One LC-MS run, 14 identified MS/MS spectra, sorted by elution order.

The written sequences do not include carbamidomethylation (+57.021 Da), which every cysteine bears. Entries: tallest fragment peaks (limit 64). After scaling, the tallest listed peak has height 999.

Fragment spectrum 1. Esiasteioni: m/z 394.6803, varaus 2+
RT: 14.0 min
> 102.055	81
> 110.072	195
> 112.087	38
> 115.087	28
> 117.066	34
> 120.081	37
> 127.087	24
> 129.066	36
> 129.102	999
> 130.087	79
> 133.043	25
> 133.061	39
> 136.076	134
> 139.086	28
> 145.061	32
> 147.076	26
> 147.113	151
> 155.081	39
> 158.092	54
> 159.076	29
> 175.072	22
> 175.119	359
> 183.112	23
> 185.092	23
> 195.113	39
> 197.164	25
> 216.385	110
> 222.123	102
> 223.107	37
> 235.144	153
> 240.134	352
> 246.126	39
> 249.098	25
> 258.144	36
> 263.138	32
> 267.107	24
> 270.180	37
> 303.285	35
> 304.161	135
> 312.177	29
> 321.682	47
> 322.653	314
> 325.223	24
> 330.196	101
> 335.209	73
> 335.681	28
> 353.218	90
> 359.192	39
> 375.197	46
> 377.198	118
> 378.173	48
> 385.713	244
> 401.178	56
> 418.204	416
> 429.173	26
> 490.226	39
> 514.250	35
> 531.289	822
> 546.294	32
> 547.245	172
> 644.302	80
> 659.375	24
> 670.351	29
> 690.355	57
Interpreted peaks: 175.119 [y1 +R], 304.161 [y2 +E], 375.197 [y3 +A], 490.226 [y4 +D], 547.245 [y5 +G], 644.302 [y6 +P], 322.653 [y6 2+], 145.061 [b2 +GS], 158.092 [y1-NH3], 117.066 [a2], 102.055 [imm(E)], 112.087 [imm(R-NH3)]
Candidate: GSPGDAER (0.99)

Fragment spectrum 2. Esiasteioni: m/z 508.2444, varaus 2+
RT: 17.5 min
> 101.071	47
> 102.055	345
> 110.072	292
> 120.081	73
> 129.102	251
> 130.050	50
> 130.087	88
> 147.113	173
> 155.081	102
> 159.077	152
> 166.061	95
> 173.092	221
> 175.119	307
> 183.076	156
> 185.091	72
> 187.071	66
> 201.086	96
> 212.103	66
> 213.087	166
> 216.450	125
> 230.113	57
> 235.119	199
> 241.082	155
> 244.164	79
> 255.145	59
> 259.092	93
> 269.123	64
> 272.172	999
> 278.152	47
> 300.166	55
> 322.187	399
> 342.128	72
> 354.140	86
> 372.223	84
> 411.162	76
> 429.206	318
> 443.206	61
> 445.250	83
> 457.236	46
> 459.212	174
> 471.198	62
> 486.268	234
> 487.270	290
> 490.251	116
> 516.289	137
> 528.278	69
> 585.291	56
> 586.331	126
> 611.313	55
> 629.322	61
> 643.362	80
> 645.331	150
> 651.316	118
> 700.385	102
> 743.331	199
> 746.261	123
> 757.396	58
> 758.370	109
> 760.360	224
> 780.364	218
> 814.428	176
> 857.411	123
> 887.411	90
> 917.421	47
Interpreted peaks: 175.119 [y1 +R], 445.250 [y4 +QAA], 516.289 [y5 +A], 645.331 [y6 +E], 760.360 [y7 +D], 857.411 [y8 +P], 429.206 [y8 2+], 159.077 [b2 +AS], 300.166 [y3-NH3], 743.331 [y7-NH3], 101.071 [imm(Q)], 102.055 [imm(E)]
Candidate: ASPDEAQAAR (0.99)

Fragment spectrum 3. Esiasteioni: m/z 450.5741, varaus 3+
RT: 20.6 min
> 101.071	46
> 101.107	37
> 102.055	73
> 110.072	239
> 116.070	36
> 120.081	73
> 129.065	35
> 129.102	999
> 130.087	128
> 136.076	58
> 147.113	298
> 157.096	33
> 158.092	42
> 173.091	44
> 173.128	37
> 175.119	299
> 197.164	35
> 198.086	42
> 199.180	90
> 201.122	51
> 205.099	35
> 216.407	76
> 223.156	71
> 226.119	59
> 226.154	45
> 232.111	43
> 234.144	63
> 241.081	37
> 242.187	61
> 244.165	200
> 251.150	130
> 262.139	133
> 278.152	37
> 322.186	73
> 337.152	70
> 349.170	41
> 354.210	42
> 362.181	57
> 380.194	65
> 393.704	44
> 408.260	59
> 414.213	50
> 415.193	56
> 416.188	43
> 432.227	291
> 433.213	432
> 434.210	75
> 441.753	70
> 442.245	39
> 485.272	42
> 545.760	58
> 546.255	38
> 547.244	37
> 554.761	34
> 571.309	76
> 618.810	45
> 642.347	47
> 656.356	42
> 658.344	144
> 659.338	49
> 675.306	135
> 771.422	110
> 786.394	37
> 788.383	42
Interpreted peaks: 147.113 [y1 +K], 554.761 [y9 2+], 618.810 [y10 2+ +K], 242.187 [b2 +LK], 129.102 [y1-H2O], 130.087 [y1-NH3], 545.760 [y9-H2O 2+], 546.255 [y9-NH3 2+], 101.071 [imm(Q)], 101.107 [imm(K)], 102.055 [imm(E)], 120.081 [imm(F)]
Candidate: LKEEGNEQFKK (0.90)

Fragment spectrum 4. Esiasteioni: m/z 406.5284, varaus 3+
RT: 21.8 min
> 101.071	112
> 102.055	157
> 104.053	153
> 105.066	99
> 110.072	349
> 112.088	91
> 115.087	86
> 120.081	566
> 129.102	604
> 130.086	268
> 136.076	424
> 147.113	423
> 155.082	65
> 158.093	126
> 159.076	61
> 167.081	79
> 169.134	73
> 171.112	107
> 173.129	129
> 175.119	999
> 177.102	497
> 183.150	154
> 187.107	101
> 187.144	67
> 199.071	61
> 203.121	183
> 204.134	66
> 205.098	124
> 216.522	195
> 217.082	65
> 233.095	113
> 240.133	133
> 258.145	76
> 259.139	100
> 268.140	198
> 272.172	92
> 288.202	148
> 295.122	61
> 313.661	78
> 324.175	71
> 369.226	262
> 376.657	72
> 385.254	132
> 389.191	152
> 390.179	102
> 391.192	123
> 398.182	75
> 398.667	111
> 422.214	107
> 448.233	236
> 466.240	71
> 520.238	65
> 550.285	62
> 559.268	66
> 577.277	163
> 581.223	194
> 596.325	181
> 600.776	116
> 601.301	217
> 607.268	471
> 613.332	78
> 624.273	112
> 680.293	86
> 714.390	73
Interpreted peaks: 175.119 [y1 +R], 288.202 [y2 +L], 448.233 [y3 +C], 577.277 [y4 +E], 158.093 [y1-NH3], 559.268 [y4-H2O], 268.140 [b2-NH3], 422.214 [b4-NH3], 624.273 [b6-NH3], 101.071 [a1], 102.055 [imm(E)], 112.088 [imm(R-NH3)]
Candidate: QRPGSDECLR (0.90)

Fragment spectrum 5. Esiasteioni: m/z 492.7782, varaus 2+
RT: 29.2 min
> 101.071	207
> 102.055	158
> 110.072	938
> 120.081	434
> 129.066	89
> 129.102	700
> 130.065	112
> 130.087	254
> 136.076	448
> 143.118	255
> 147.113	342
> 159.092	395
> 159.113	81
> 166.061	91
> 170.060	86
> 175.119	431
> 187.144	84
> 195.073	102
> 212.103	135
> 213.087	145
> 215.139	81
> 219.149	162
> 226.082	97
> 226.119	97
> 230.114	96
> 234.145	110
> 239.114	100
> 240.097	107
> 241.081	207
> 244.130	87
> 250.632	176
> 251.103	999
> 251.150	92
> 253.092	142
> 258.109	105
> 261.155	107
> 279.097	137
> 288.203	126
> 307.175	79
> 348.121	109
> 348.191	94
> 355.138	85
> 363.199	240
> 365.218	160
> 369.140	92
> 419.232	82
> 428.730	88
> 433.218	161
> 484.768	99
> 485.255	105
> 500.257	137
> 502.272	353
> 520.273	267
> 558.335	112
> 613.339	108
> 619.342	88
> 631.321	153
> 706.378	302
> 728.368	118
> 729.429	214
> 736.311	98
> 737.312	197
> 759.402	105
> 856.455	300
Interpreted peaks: 175.119 [y1 +R], 288.203 [y2 +I], 759.402 [y6], 856.455 [y7 +P], 428.730 [y7 2+], 102.055 [imm(E)]
Candidate: KPNVEEIR (0.90)
Likely interfering peptide: DYSVTANSK [z=2] - 147.113 [y1], 234.145 [y2], 279.097 [b2], 348.191 [y3], 520.273 [y5], 619.342 [y6], 706.378 [y7]

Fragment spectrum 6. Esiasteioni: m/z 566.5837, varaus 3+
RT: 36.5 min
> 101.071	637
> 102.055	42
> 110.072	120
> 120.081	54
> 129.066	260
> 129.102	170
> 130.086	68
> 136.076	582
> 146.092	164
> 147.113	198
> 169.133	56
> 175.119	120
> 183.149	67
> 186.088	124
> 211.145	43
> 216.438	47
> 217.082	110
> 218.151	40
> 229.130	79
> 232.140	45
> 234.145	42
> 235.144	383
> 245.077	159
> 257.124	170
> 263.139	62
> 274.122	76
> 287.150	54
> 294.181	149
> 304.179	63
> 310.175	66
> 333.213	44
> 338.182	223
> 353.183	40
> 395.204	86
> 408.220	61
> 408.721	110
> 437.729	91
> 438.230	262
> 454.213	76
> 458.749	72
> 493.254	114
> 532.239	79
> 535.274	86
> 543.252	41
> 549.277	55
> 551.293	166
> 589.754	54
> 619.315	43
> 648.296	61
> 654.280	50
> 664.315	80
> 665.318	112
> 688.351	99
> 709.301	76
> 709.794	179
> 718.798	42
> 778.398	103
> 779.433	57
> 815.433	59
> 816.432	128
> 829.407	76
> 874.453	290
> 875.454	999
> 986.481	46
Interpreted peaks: 175.119 [y1 +R], 232.140 [y2 +G], 395.204 [y3 +Y], 551.293 [y5 +GV], 688.351 [y6 +H], 532.239 [y9 2+ +SCQ], 589.754 [y10 2+ +D], 654.280 [y11 2+ +E], 263.139 [b2 +YV], 709.301 [y12-H2O 2+], 709.794 [y12-NH3 2+], 235.144 [a2], 101.071 [imm(Q)], 102.055 [imm(E)], 110.072 [imm(H)], 136.076 [imm(Y)]
Candidate: YVQEDSCQHGVYGR (0.99)
Likely interfering peptide: AGQPLESDSVK [z=2] - 129.066 [b2], 147.113 [y1], 257.124 [b3], 333.213 [y3], 535.274 [y5], 664.315 [y6], 874.453 [y8]

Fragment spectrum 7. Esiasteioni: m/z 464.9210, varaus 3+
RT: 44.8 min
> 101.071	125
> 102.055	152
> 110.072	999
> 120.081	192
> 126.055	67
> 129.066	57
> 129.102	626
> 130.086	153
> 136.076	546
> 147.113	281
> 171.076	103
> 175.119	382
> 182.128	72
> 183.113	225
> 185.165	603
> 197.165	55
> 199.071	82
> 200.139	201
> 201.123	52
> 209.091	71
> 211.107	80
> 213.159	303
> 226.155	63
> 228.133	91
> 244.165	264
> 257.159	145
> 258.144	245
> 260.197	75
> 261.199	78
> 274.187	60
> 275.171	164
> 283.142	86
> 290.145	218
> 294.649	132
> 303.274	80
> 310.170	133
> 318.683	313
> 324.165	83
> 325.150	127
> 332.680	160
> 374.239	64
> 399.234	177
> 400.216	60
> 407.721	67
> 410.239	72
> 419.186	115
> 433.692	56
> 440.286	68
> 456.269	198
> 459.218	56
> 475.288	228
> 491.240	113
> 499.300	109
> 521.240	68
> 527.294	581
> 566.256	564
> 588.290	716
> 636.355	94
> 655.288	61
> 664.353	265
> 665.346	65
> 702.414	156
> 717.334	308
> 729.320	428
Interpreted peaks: 147.113 [y1 +K], 244.165 [y2 +P], 440.286 [y4 +PV], 129.102 [y1-H2O], 130.086 [y1-NH3], 226.155 [y2-H2O], 110.072 [imm(H)]
Candidate: KISSDLDGHPVPK (0.90)

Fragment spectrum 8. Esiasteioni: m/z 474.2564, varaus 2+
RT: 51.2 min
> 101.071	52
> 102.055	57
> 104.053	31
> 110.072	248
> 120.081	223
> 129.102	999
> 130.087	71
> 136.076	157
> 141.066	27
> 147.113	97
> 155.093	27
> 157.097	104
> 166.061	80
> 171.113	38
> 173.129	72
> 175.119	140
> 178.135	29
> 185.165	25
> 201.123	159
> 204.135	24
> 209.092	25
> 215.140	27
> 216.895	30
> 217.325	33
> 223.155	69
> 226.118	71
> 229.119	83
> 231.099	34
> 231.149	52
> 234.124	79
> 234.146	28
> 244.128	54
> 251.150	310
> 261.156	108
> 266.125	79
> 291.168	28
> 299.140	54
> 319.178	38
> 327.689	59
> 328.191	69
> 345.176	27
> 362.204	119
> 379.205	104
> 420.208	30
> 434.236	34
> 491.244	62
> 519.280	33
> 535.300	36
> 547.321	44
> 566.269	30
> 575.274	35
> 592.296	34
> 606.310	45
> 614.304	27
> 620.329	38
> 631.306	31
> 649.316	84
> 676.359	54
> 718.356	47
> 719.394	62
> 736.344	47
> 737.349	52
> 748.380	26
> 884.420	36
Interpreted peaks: 147.113 [y1 +K], 234.146 [y2 +S], 420.208 [y4 +GE], 519.280 [y5 +V], 606.310 [y6 +S], 719.394 [y7 +L], 229.119 [b2 +VE], 129.102 [y1-H2O], 130.087 [y1-NH3], 345.176 [y3-H2O], 201.123 [a2], 102.055 [imm(E)]
Candidate: VELSVGESK (0.90)
Likely interfering peptide: GVLHQFSGTETNK [z=3] - 157.097 [b2], 261.156 [y2], 362.204 [y3], 491.244 [y4], 535.300 [b5], 592.296 [y5], 649.316 [y6], 736.344 [y7]

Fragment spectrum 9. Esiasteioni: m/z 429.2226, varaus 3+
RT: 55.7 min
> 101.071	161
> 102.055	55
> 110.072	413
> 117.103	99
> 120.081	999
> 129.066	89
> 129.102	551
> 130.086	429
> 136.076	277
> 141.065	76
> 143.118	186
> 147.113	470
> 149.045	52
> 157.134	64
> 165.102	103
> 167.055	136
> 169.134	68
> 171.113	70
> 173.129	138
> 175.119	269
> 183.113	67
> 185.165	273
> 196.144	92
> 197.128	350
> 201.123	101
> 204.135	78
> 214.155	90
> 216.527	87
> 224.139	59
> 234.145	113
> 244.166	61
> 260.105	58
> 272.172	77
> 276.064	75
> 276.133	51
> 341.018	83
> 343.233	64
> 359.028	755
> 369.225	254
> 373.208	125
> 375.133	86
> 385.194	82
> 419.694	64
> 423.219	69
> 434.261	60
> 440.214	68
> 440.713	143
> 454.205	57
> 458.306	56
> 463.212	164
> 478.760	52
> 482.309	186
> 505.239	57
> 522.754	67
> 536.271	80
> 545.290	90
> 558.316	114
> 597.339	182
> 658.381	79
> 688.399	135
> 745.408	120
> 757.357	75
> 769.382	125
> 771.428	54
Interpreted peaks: 147.113 [y1 +K], 343.233 [y3 +PV], 545.290 [y5 +DS], 769.382 [y7 +SH], 385.194 [y7 2+], 522.754 [y9 2+ +FQ], 129.102 [y1-H2O], 130.086 [y1-NH3], 440.214 [y8-H2O 2+], 440.713 [y8-NH3 2+], 224.139 [b2-H2O], 419.694 [b7-H2O 2+], 463.212 [b8-H2O 2+], 101.071 [a1], 214.155 [a2], 423.219 [precursor-H2O 3+], 110.072 [imm(H)], 120.081 [imm(F)]
Candidate: QLFQSHDSPVK (0.99)

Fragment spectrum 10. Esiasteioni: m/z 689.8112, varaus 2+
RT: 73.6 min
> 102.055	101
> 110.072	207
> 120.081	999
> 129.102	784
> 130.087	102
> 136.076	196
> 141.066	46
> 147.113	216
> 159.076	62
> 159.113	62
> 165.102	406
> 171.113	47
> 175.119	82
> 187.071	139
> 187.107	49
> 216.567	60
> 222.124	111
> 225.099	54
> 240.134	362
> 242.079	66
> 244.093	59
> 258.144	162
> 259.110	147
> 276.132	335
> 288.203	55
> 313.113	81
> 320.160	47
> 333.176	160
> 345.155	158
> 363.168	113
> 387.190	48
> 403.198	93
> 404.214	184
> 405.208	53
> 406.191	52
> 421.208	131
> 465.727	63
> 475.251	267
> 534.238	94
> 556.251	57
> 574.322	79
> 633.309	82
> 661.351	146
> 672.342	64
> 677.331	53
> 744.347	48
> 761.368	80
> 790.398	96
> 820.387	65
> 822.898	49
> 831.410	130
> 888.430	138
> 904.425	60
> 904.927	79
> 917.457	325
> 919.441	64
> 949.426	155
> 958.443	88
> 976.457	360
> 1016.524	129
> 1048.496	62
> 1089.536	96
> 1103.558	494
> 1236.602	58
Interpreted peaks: 147.113 [y1 +K], 820.387 [y7], 949.426 [y8 +E], 1048.496 [y9 +V], 187.071 [b2 +AD], 244.093 [b3 +G], 129.102 [y1-H2O], 130.087 [y1-NH3], 313.113 [b4-H2O], 159.076 [a2], 102.055 [imm(E)]
Candidate: ADGSVEEAENVMK (0.90)
Likely interfering peptide: EKYPSHSFIGEESVAAGEK [z=3] - 258.144 [b2], 333.176 [y3], 404.214 [y4], 421.208 [b3], 475.251 [y5], 574.322 [y6], 661.351 [y7], 790.398 [y8], 919.441 [y9], 976.457 [b8], 1089.536 [b9]

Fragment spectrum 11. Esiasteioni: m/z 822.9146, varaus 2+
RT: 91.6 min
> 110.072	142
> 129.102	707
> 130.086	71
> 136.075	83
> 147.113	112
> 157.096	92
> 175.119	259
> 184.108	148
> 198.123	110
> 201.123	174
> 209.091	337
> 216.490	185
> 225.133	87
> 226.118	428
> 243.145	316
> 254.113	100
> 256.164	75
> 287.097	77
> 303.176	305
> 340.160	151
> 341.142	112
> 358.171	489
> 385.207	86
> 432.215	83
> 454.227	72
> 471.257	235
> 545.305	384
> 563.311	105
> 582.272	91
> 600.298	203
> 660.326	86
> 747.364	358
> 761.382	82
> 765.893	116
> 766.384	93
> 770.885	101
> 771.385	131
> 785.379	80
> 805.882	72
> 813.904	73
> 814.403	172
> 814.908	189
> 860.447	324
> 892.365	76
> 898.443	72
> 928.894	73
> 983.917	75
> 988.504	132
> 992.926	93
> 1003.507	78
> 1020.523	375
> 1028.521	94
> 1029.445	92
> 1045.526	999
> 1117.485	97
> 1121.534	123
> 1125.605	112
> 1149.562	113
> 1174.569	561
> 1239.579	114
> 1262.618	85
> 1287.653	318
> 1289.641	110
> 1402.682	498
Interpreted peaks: 175.119 [y1 +R], 303.176 [y2 +Q], 432.215 [y3 +E], 545.305 [y4 +L], 660.326 [y5 +D], 747.364 [y6 +S], 860.447 [y7 +L], 988.504 [y8 +Q], 1045.526 [y9 +G], 1174.569 [y10 +E], 1287.653 [y11 +L], 1402.682 [y12 +D], 765.893 [y13 2+ +K], 243.145 [b2 +NK], 358.171 [b3 +D], 471.257 [b4 +L], 600.298 [b5 +E], 785.379 [b7 +GQ], 225.133 [b2-H2O], 226.118 [b2-NH3], 340.160 [b3-H2O], 341.142 [b3-NH3], 454.227 [b4-NH3], 813.904 [precursor-H2O 2+], 814.403 [precursor-NH3 2+], 201.123 [int(LS)], 814.908 [precursor-NH3 2+ iso1]
Candidate: NKDLEGQLSDLEQR (0.99)

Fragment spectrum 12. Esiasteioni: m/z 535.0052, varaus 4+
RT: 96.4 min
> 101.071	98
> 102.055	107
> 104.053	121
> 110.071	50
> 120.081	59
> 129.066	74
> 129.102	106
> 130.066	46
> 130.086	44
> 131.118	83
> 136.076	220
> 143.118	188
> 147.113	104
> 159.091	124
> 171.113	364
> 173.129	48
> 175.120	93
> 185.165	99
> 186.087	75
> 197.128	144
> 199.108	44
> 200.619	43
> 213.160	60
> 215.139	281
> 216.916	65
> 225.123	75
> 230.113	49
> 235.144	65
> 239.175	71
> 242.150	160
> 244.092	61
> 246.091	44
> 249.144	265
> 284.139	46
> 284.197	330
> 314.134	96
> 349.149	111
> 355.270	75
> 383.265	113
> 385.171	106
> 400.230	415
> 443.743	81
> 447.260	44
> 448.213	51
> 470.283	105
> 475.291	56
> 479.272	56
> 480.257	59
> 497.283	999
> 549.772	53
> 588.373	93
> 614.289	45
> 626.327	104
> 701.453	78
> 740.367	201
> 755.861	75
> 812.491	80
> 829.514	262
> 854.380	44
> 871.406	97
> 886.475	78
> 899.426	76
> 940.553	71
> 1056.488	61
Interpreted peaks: 147.113 [y1 +K], 448.213 [y3 +WD], 899.426 [y7], 549.772 [y9 2+ +AQ], 614.289 [y10 2+ +E], 755.861 [y12 2+ +PW], 129.102 [y1-H2O], 130.086 [y1-NH3], 225.123 [b2-H2O], 102.055 [a1], 215.139 [a2], 101.071 [imm(Q)], 110.071 [imm(H)], 159.091 [imm(W)]
Candidate: EIPTDAPWEAQHADKWDK (0.90)
Likely interfering peptide: VALVYGQMNEPPGAR [z=3] - 171.113 [b2], 175.120 [y1], 284.197 [b3], 383.265 [b4], 400.230 [y4], 497.283 [y5], 626.327 [y6], 740.367 [y7], 871.406 [y8], 1056.488 [y10]

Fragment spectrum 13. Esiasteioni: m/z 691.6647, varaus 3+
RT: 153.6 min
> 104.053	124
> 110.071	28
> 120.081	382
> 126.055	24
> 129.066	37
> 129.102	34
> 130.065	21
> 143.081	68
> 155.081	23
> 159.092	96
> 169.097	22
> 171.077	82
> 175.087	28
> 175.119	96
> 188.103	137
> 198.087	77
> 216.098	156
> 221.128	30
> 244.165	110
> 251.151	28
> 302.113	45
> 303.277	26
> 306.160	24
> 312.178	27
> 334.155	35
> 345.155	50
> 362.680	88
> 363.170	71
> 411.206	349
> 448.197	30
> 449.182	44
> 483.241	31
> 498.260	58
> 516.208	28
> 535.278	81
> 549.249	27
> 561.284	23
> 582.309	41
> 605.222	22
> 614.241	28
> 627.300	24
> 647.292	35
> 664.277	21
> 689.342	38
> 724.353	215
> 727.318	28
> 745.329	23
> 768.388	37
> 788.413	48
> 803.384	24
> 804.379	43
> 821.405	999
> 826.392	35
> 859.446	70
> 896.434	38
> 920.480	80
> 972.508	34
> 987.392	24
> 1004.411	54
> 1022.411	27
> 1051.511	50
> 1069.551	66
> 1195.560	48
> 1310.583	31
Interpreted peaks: 175.119 [y1 +R], 483.241 [y4 +NHG], 582.309 [y5 +V], 768.388 [y6 +W], 104.053 [imm(M)], 110.071 [imm(H)], 120.081 [imm(F)], 159.092 [imm(W)]
Candidate: IPAWTFDMNTGAWVNHGR (0.90)
Likely interfering peptide: NTFWDVDGSMVPPEWHR [z=3] - 216.098 [b2], 312.178 [y2], 627.300 [y4], 724.353 [y5], 821.405 [y6], 1022.411 [b9], 1051.511 [y8], 1195.560 [y10], 1310.583 [y11]

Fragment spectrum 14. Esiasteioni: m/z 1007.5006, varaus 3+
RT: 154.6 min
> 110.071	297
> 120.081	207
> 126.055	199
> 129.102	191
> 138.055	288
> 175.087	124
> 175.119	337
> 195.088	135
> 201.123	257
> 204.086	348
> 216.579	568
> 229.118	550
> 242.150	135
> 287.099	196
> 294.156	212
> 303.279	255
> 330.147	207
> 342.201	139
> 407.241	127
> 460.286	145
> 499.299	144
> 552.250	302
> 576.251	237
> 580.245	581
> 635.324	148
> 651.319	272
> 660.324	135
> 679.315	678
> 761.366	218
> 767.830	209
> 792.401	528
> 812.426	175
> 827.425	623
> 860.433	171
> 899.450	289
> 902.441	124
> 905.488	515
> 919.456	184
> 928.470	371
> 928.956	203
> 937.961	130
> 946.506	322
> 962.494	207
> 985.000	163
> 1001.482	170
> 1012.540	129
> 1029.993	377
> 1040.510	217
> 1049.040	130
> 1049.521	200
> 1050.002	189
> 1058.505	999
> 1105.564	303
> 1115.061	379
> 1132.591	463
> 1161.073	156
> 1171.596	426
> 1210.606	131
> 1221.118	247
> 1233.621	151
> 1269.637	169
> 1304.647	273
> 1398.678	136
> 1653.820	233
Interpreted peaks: 175.119 [y1 +R], 460.286 [y4 +ATL], 946.506 [y8], 1132.591 [y9 +W], 1269.637 [y10 +H], 635.324 [y10 2+], 902.441 [y16 2+], 937.961 [y17 2+ +A], 1029.993 [y19 2+ +PS], 1058.505 [y20 2+ +G], 1115.061 [y21 2+ +I], 1171.596 [y22 2+ +I], 1221.118 [y23 2+ +V], 287.099 [b3 +GDN], 580.245 [b6 +VGH], 679.315 [b7 +V], 792.401 [b8 +I], 905.488 [b9 +I], 962.494 [b10 +G], 1304.647 [b14], 928.956 [y17-H2O 2+], 1049.521 [y20-H2O 2+], 1050.002 [y20-NH3 2+], 552.250 [a6], 651.319 [a7], 1001.482 [precursor-H2O 3+], 195.088 [int(GH)], 294.156 [int(VGH)], 407.241 [int(GHVI)], 110.071 [imm(H)]
Candidate: GDNVGHVIIGPSASGMGTTHWNQMLATLR (0.99)

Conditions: The material is from Homo sapiens. Tissue lysed in 5% SDS, S-Trap digestion with trypsin, nanoUPLC C18 (T3 HSS) 150 min gradient, Q Exactive HFX, data-dependent acquisition Top20. Conditions of this sample: material: brain tissue; clinical group: idiopathic Parkinson's disease. Peptides were produced with trypsin as the protease. MS2 fragmentation method: HCD.